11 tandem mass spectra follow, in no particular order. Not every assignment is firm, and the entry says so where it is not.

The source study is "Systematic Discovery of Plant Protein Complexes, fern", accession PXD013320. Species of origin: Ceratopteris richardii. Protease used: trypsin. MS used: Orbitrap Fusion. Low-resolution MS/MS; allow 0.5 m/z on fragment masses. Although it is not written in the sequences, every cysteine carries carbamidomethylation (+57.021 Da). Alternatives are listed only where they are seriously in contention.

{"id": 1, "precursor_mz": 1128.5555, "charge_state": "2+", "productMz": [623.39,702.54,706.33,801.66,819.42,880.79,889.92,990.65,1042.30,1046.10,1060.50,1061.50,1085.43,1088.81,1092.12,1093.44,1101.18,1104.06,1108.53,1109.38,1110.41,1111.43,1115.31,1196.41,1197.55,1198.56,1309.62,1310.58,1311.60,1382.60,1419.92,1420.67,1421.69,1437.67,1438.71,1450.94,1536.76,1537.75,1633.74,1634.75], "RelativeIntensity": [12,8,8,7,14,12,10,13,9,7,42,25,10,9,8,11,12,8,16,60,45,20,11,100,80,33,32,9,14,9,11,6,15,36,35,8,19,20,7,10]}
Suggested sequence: unassigned

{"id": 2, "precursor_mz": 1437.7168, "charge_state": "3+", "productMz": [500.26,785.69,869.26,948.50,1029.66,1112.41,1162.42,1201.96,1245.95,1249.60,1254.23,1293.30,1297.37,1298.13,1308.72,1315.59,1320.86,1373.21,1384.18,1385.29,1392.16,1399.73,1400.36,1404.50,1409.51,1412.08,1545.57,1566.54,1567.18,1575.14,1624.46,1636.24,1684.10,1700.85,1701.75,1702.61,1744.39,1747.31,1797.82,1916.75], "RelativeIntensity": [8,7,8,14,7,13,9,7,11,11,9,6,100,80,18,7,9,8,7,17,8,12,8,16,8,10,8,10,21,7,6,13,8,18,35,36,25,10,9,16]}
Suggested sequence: unidentified

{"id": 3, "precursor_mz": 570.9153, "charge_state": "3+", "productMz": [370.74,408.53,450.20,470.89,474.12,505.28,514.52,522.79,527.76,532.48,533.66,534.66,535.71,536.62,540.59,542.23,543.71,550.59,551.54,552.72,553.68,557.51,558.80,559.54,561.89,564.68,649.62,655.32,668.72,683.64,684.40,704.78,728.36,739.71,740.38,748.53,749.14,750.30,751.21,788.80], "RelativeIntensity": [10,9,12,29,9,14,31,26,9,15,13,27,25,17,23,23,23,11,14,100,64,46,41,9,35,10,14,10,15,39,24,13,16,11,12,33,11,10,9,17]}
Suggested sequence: none found

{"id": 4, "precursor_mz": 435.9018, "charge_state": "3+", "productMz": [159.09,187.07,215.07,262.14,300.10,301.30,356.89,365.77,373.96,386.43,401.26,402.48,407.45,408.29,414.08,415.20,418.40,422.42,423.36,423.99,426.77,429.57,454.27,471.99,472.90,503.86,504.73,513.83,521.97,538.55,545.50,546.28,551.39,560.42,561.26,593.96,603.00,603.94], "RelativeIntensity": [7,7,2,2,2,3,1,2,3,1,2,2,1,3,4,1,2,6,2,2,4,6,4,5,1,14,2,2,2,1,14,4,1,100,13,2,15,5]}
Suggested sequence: unassigned

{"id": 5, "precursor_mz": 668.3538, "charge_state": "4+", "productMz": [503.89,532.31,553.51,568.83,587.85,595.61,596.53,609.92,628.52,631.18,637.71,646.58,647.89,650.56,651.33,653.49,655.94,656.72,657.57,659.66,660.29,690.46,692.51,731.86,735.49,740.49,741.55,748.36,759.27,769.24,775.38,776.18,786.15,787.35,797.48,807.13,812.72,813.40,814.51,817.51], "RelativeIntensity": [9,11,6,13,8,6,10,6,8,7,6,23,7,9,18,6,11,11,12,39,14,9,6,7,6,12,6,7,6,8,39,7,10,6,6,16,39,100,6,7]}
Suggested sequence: SFLESDHVYLTSWVPQALILSHK
Confidence: 50%
Marked peaks: 503.89 (y9++) | 646.58 (y11++) | 740.49 (y13++) | 775.38 (y20+++) | 812.72 (y21+++) | 596.53 (b10++) | 651.33 (a6+)

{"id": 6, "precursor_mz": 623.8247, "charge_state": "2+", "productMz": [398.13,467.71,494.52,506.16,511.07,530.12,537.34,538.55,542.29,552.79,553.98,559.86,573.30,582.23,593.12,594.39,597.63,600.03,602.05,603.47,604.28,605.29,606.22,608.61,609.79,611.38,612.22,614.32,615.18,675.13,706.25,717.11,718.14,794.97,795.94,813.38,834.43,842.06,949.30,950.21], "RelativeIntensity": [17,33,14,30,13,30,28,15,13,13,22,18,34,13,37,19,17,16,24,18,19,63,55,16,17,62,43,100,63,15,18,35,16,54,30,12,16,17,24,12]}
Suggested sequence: TPVDQLSPYAR
Confidence: 85%
Marked peaks: 506.16 (y4+) | 593.12 (y5+) | 706.25 (y6+) | 834.43 (y7+) | 949.30 (y8+) | 573.30 (y10++) | 614.32 (precursor-H2O++) | 950.21 (y8+ isotope)

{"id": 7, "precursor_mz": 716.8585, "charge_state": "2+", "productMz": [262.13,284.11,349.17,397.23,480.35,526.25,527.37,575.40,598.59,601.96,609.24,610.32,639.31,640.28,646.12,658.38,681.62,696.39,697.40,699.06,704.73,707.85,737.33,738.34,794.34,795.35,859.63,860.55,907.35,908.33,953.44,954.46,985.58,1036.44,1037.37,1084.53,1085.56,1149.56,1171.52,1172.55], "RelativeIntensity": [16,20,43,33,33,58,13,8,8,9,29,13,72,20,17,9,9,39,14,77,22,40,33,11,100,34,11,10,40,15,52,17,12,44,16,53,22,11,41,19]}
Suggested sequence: not identified

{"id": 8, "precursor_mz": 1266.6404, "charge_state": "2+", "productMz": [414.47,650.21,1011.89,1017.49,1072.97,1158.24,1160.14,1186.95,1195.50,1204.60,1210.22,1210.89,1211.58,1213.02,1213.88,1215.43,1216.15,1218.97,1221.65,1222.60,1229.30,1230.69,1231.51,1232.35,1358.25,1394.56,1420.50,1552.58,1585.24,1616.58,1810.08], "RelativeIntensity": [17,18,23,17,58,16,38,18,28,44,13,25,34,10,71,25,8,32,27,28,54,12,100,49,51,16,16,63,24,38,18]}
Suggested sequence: no confident match

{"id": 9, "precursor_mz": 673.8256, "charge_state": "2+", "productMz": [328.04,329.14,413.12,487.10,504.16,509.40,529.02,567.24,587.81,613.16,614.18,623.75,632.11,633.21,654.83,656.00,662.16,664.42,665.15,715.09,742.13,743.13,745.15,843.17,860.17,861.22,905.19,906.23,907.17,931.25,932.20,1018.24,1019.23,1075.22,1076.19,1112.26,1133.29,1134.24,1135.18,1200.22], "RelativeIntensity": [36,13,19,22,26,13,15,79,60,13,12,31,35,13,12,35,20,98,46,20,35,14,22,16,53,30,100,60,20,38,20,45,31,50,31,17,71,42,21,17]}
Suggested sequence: VIEASNSETDPGK
Confidence: 45%
Marked peaks: 413.12 (b4+) | 931.25 (b9+) | 664.42 (precursor-H2O++) | 932.20 (b9+ isotope)

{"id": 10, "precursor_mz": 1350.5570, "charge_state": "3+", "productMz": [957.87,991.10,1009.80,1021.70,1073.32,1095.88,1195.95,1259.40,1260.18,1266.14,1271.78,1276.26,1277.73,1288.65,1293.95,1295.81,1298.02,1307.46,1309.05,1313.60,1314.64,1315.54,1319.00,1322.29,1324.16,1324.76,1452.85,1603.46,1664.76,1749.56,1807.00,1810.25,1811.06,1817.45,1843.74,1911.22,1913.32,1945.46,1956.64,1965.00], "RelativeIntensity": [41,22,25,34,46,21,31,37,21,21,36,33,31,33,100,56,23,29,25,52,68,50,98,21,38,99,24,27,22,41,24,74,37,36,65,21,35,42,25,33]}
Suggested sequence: no peptide assigned

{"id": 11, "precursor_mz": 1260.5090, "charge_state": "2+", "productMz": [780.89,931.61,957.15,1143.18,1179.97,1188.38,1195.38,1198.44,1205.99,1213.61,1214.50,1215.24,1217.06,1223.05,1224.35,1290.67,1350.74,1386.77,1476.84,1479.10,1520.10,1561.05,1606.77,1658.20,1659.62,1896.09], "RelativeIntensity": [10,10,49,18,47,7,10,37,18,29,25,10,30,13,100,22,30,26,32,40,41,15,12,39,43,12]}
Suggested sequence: no peptide assigned